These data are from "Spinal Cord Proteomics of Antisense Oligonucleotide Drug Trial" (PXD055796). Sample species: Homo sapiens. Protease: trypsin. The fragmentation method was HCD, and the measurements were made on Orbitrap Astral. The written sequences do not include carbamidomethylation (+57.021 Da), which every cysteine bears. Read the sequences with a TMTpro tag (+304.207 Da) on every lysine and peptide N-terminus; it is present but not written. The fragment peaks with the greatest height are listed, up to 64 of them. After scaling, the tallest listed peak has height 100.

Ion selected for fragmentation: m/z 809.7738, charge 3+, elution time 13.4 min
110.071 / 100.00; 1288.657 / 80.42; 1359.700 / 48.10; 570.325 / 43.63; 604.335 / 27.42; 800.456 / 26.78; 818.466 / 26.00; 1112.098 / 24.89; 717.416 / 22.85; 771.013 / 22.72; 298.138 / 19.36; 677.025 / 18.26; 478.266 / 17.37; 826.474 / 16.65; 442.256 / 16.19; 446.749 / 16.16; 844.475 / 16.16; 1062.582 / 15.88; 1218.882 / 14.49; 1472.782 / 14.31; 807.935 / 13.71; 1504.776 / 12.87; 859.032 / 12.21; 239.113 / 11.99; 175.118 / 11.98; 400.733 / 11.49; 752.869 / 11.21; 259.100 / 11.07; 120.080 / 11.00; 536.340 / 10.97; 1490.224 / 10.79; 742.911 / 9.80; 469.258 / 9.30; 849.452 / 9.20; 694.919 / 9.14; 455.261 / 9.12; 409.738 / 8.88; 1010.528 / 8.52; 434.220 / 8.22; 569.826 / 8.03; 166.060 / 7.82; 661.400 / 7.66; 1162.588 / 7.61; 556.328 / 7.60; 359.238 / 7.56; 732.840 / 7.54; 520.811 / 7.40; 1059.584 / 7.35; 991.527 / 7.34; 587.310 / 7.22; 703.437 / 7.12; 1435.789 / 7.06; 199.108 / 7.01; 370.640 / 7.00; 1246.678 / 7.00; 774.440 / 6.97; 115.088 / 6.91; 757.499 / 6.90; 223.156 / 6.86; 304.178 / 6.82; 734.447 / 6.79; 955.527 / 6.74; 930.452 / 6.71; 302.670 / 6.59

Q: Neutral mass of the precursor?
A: Using (m/z − 1.00728) × 3, the mass is 2426.300 Da.

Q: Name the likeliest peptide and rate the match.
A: GNQLTHLAPEAFWGLEALR, probability 99%

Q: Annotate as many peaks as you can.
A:
  110.07 H immonium
  120.08 F immonium
  175.12 y1
  239.11 internal-TH
  298.14 internal-APE
  359.24 y3
  469.26 b6-H2O++
  478.27 b6++
  570.33 b8++
  587.31 b3-NH3
  604.34 b3
  717.42 b4
  800.46 b5-H2O
  818.47 b5
  955.53 b6
  991.53 y8
  1288.66 y11
  1359.70 y12
  1472.78 y13

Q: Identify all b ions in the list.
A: b3, b4, b5, b6 and b8.

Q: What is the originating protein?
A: TLR4 interactor with leucine rich repeats (TRIL, Q7L0X0), residues 262 to 280.

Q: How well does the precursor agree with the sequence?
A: The theoretical m/z is 809.7750, which gives an error of -1.5 ppm.